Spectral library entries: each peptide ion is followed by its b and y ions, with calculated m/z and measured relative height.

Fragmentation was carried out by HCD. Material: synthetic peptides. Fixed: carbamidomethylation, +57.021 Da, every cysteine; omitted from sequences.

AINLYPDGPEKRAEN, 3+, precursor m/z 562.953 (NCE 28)
185.128 29 b2
299.171 24 b3
412.255 5 b4
450.730 17 y8^2
489.242 1 y4
508.244 2 y9^2
556.770 72 y10^2
617.337 2 y5
638.302 63 y11^2
694.844 24 y12^2
751.865 100 y13^2
900.453 6 y8
1112.533 13 y10

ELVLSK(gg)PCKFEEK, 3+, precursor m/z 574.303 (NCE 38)
147.113 11 y1
243.134 20 b2
276.155 12 y2
342.202 3 b3
405.198 4 y3
469.226 10 y7^2
542.318 2 b5
552.266 15 y4
590.295 18 y8^2
633.811 19 y9^2
680.361 9 y5
690.353 19 y10^2
739.887 5 y11^2
840.392 9 y6
937.445 100 y7
1179.583 3 y8
1266.615 5 y9

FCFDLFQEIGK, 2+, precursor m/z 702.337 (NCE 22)
204.134 27 y2
308.106 73 b2
317.218 6 y3
446.261 9 y4
455.175 9 b3
570.202 9 b4
574.320 12 y5
628.803 27 y10^2
683.286 9 b5
721.388 27 y6
830.354 6 b6
834.472 12 y7
949.499 27 y8
958.413 3 b7
1087.455 6 b8
1096.567 100 y9
1200.539 12 b9
1256.598 3 y10

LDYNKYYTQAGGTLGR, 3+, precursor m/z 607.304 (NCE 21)
229.118 33 b2
232.140 5 y2
316.180 8 y7^2
345.224 5 y3
380.209 11 y8^2
392.182 4 b3
430.733 13 y9^2
446.272 5 y4
480.727 3 b7^2
503.294 21 y5
506.225 4 b4
512.265 2 y10^2
531.251 14 b8^2
560.315 100 y6
593.796 2 y11^2
595.280 33 b9^2
630.798 27 b10^2
631.352 57 y7
634.320 3 b5
657.844 5 y12^2
659.309 5 b11^2
714.865 10 y13^2
759.411 9 y8
796.397 34 y14^2
797.383 10 b6
853.910 13 y15^2
860.458 3 y9
960.446 8 b7
1061.494 6 b8
1189.552 2 b9

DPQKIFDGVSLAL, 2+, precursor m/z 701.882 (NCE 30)
132.102 31 y1
203.139 100 y2
316.223 12 y3
341.146 15 b3
403.255 13 y4
451.224 6 b8^2
469.241 19 b4
500.759 22 b9^2
544.275 62 b10^2
582.325 29 b5
600.817 8 b11^2
636.335 7 b12^2
729.393 29 b6
844.420 22 b7
901.441 31 b8
1000.510 44 b9
1087.542 81 b10
1200.626 19 b11

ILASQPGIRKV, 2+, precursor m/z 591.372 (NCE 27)
227.175 38 b2
246.181 3 y2
298.213 12 b3
385.245 5 b4
402.282 6 y3
442.769 4 y8^2
478.288 33 y9^2
513.303 9 b5
534.830 24 y10^2
572.388 3 y5
669.441 100 y6
780.461 2 b8
797.499 11 y7
884.531 33 y8
955.568 67 y9
1068.652 5 y10

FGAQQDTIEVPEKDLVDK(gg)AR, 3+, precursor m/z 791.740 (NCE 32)
175.119 13 y1
205.097 37 b2
276.134 16 b3
404.193 11 b4
488.294 26 y3
529.801 14 y8^2
532.251 9 b5
603.321 20 y4
642.849 91 y10^2
692.383 26 y11^2
702.389 19 y5
756.904 10 y12^2
813.446 11 y13^2
863.970 21 y14^2
921.484 40 y15^2
930.500 31 y7
985.513 32 y16^2
990.453 8 b9
1058.595 18 y8
1113.572 8 y19^2
1187.638 11 y9
1284.691 100 y10
1383.759 19 y11

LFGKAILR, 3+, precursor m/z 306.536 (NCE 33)
175.119 37 y1
288.203 18 y2
300.713 4 y5^2
329.224 6 y6^2
401.287 26 y3
402.758 2 y7^2
472.324 100 y4
600.419 11 y5
657.441 36 y6

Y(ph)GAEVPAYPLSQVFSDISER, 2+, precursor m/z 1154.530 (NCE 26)
175.119 2 y1
301.058 7 b2
304.162 3 y2
372.096 15 b3
391.194 10 y3
501.138 51 b4
504.278 7 y4
600.207 52 b5
619.305 2 y5
689.354 8 y12^2
706.337 7 y6
768.296 9 b7
770.886 5 y13^2
853.405 17 y7
854.931 100 y15^2
904.465 16 y16^2
931.360 45 b8
952.473 6 y8
1080.532 7 y9
1167.564 10 y10
1280.648 2 y11
1377.701 76 y12
1540.764 9 y13
1708.854 47 y15